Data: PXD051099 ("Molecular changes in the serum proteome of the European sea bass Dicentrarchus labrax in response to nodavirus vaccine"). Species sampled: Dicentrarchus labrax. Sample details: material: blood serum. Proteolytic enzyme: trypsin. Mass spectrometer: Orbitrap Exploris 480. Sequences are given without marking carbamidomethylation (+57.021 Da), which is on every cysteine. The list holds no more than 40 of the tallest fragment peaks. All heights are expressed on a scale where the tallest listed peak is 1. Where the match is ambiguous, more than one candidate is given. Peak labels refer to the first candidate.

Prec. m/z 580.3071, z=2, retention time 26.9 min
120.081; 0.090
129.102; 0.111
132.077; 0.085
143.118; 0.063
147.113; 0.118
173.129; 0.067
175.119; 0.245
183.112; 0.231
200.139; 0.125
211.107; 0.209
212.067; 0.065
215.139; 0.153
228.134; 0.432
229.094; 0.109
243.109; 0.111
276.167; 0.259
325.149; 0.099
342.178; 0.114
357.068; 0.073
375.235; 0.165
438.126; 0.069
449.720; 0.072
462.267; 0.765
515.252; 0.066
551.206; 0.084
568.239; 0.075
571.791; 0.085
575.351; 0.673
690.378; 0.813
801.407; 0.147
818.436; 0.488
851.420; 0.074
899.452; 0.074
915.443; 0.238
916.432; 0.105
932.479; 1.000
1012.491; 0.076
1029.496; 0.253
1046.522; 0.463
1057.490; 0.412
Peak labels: 175.119 (y1), 276.167 (y2), 375.235 (y3), 462.267 (y4), 575.351 (y5), 690.378 (y6), 818.436 (y7), 932.479 (y8), 1046.522 (y9), 228.134 (b2), 342.178 (b3), 801.407 (y7-NH3), 1029.496 (y9-NH3), 515.252 (y9-NH3(2+)), 211.107 (b2-NH3), 325.149 (b3-NH3), 568.239 (b5-NH3), 200.139 (a2), 571.791 (parent-NH3(2+)), 229.094 (int(NN)), 243.109 (int(NQ))
Peptide call: INNQDISVTR
Confidence: 0.99
PTMs: none
Formula: C47H82N16O18
Monoisotopic mass: 1158.5993 Da
Share of listed intensity explained: 75%
Cleavages seen: 9 of 9
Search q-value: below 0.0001
Protein match: Inter-alpha-trypsin inhibitor heavy chain 3b, tandem duplicate 1 (LOC127372346, A0A8P4KPX1)
Residues: 873-882
Precursor neutral mass: 1158.600 Da
Residues whose order the peaks leave open: none